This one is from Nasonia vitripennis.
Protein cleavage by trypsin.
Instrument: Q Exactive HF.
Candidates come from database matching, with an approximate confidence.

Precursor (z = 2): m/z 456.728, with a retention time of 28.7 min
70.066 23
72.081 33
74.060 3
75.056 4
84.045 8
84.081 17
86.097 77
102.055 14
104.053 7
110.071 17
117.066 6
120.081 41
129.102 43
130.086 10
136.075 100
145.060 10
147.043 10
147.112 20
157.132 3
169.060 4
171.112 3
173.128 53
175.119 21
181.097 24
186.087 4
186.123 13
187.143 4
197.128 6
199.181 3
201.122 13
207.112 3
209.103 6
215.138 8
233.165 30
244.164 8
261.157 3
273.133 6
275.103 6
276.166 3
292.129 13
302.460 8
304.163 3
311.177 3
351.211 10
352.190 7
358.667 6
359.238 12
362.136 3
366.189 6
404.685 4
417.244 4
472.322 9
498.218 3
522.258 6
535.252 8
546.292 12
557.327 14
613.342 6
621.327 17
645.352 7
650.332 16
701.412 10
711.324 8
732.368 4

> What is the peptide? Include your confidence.
1. YQVDM[Oxidation]IK - 95%

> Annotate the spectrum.
72.081 (immonium V) | 84.045 (immonium Q-NH3) | 84.081 (immonium K-NH3) | 86.097 (immonium L/I) | 104.053 (immonium M) | 129.102 (y1-H2O) | 130.086 (y1-NH3) | 136.075 (immonium Y) | 147.112 (y1) | 275.103 (b2-NH3) | 292.129 (b2) | 362.136 (internal VDM[Oxidation]) | 366.189 (y6-H2O++) | 522.258 (y4) | 557.327 (y5-CH4SO) | 621.327 (y5) | 732.368 (y6-NH3)